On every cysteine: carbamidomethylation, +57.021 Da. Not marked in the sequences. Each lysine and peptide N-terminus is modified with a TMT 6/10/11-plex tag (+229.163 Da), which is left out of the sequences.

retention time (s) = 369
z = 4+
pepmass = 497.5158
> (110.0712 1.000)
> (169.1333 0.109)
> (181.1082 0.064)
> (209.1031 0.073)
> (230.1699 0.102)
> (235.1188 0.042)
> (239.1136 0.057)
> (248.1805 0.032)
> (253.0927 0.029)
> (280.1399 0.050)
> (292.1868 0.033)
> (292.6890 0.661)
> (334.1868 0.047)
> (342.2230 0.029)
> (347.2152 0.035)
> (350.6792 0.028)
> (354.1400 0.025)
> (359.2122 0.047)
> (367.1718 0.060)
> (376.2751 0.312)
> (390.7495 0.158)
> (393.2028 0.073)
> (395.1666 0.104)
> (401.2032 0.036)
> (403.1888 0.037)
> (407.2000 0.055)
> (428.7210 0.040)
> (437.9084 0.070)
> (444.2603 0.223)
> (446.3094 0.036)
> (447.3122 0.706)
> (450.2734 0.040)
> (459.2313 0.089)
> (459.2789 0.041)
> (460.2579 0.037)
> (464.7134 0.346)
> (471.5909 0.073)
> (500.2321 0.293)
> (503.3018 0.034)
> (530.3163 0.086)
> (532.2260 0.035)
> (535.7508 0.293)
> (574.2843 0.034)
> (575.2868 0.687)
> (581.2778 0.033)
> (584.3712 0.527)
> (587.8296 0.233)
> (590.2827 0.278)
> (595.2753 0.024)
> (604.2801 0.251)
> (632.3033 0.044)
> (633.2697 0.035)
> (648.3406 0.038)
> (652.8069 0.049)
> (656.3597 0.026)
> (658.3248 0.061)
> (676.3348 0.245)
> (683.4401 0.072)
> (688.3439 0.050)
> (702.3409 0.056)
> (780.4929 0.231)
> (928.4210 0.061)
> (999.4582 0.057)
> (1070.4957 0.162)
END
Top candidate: ETDTHDAAHPVHAK, probability 0.99
PTMs: only the fixed ones | Theoretical neutral mass: 1986.0325 Da | Share of listed intensity explained: 85% | Bonds covered: 13 of 13 | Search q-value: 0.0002 | Source protein: DUF833 domain-containing protein (CTHT_0044750, G0S968) | Precursor neutral mass: 1986.034 Da
Identified fragments: Imm-H 110.07, int(AH-CO) 181.11, int(AH) 209.10, tag ion 230.17, int(HP) 235.12, int(TH) 239.11, int(HD) 253.09, int(AAH) 280.14, y3^2 292.69, int(HPV) 334.19, y4^2 342.22, int(DTH) 354.14, b1 359.21, y1 376.28, y5^2 390.75, int(HDAA) 395.17, b9^3 403.19, b5^2 407.20, y10^3 437.91, y2 447.31, y6^2 459.28, b2 460.26, b6^2 464.71, y11^3 471.59, b7^2 500.23, y8^2 530.32, b8^2 535.75, b3 575.29, y3 584.37, y9^2 587.83, b9-H2O^2 595.28, b9^2 604.28, a4 648.34, b10^2 652.81, y10^2 656.36, b4-H2O 658.32, b4 676.33, y4 683.44, b11^2 702.34, y5 780.49, b6 928.42, b7 999.46, b8 1070.50

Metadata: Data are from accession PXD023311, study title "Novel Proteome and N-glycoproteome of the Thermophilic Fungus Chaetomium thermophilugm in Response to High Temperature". Organism of origin: Thermochaetoides thermophila. Conditions of this sample: strain: CGMCC 3.17990; material: mycelium; medium: CCM medium; time: 3 days growth; temperature: 30, 50 and 55 °C mixed in one TMT set; fraction: 3. The proteins had been digested by trypsin. These are HCD spectra acquired on Q Exactive Plus.